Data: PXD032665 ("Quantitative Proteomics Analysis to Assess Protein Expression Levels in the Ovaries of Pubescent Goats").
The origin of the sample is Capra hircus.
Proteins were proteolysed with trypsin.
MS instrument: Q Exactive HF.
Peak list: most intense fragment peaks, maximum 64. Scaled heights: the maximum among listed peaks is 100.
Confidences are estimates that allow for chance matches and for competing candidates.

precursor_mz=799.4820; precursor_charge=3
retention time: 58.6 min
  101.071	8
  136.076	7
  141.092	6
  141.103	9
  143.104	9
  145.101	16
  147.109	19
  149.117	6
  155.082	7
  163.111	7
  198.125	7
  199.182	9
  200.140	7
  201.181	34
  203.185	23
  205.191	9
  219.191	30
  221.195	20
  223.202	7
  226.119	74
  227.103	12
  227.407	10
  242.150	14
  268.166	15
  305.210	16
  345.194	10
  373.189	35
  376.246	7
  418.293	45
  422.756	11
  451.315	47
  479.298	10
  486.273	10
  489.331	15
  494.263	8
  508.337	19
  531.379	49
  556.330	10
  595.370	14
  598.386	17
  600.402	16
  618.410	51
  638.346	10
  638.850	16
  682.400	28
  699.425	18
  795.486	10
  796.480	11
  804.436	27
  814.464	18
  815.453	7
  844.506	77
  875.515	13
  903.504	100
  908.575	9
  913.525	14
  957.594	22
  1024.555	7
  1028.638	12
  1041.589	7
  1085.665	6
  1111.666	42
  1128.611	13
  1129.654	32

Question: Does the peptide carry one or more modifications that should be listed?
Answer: Yes: an iTRAQ 8-plex tag on the N-terminus and an iTRAQ 8-plex tag on K16.

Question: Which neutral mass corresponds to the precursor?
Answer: 2395.424 Da [(m/z − 1.00728) × 3].

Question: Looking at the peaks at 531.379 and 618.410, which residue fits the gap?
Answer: The gap is 87.031, which matches serine (S), residue mass 87.032.

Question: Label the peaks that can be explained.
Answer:
- 451.315: y1 +K(itraq8)
- 598.386: y2 +F
- 699.425: y3 +T
- 814.464: y4 +D
- 913.525: y5 +V
- 1041.589: y6 +Q
- 418.293: b1 +(itraq8)-L
- 531.379: b2 +I
- 618.410: b3 +S
- 844.506: b5 +PE
- 957.594: b6 +L
- 1028.638: b7 +A
- 682.400: y3-NH3
- 1024.555: y6-NH3
- 600.402: b3-H2O
- 1111.666: b8-H2O
- 101.071: Imm-Q
- 305.210: intact tag

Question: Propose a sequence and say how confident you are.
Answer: (itraq8)-LISPELATIIQVDTFK(itraq8)
Confidence: 0.99
Close rivals: nothing close